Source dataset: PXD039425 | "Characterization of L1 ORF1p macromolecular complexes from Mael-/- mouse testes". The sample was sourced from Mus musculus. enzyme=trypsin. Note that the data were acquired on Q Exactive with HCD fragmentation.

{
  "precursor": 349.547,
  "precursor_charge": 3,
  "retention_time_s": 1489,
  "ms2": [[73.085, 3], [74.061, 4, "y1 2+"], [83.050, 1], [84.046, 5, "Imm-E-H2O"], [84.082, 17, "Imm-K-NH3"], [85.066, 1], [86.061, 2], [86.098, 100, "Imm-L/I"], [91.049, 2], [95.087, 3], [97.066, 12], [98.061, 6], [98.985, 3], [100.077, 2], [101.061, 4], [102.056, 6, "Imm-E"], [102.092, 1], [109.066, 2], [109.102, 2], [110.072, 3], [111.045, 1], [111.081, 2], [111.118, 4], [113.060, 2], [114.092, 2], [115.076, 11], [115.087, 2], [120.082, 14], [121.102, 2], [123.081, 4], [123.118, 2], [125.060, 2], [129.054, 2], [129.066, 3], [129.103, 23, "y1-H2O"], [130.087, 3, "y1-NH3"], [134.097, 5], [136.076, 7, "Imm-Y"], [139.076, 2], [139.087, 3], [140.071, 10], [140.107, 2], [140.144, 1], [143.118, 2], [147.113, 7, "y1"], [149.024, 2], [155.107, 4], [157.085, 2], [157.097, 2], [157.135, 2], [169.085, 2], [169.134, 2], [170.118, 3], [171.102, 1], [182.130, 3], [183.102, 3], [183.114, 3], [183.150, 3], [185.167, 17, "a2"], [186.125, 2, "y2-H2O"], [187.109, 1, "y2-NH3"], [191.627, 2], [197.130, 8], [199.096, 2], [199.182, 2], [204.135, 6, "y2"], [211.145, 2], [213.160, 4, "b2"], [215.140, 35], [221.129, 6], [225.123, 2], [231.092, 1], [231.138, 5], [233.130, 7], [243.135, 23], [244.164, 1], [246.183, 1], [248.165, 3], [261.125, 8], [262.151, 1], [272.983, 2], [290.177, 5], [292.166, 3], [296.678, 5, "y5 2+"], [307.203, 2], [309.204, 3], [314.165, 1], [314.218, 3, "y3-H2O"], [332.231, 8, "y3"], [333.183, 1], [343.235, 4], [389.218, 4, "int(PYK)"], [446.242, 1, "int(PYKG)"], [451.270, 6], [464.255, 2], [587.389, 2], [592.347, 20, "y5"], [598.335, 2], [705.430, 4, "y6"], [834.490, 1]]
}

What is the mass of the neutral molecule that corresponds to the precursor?
Take the m/z, subtract 1.00728, multiply what remains by 3, and you get 1045.619 Da.

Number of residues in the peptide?
Length: 9 residues.

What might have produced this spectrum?
IVEIPYKGK (99%)

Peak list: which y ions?
y1, y2, y3, y5 and y6.

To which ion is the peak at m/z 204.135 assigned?
The ion y2 accounts for m/z 204.135: the last 2 residues (GK), charge 1+.